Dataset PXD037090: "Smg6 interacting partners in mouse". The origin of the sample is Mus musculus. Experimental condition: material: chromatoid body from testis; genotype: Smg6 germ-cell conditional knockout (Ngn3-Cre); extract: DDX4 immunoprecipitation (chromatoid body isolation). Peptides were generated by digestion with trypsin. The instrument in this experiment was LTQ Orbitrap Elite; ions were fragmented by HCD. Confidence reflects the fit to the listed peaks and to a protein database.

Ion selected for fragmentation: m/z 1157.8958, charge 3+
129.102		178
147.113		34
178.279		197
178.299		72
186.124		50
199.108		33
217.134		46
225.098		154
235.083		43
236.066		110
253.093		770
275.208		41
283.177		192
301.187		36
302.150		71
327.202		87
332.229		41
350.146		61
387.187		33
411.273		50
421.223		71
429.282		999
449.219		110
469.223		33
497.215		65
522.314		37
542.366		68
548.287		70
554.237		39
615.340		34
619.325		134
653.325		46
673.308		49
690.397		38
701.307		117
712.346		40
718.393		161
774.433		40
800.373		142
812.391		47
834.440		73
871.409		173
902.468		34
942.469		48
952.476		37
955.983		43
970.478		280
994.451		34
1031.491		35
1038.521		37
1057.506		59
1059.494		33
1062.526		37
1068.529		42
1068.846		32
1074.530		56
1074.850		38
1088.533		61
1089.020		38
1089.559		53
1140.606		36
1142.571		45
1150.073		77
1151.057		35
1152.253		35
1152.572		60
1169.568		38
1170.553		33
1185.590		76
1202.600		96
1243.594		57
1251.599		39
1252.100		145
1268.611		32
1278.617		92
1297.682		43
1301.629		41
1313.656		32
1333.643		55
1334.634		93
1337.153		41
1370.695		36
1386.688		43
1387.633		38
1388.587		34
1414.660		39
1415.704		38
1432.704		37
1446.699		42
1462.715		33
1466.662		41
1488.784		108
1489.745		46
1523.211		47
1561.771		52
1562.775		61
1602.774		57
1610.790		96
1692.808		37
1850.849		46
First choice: DHPFGFVAVPTKNPDGTMNLMNWEC[Carbamidomethyl]AIPGKK
Confidence in the match: very high
PTMs: carbamidomethylation on C25; Elemental formula: C155H235N41O44S3; Theoretical neutral mass: 3470.6574 Da; Error: +2.4 ppm; Explained intensity: 55%; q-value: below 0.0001; Measured neutral mass: 3470.666 Da; Order not shown by the fragments: D1-H2, P10-N13, P14-L20, N22-A26
Peak identities:
mz,ion
429.282,y_4
253.093,b_2
970.478,b_9
283.177,internal-PGK
129.102,y_1-H2O
871.409,b_8
225.098,a_2
800.373,b_7
619.325,internal-PFGFVA
701.307,b_6
449.219,internal-PFGF
1202.600,y_10
327.202,internal-PTK
302.150,internal-PFG
548.287,internal-PFGFV
542.366,y_5
497.215,b_4
350.146,b_3
1333.643,y_11
1561.771,y_28++
411.273,y_4-H2O
186.124,internal-GK
673.308,a_6
653.325,internal-PTKNPD
235.083,b_2-H2O
275.208,y_2
332.229,y_3
554.237,b_5
1251.599,y_22++
952.476,b_9-H2O
1031.491,y_18++
147.113,y_1
469.223,a_4
199.108,internal-PT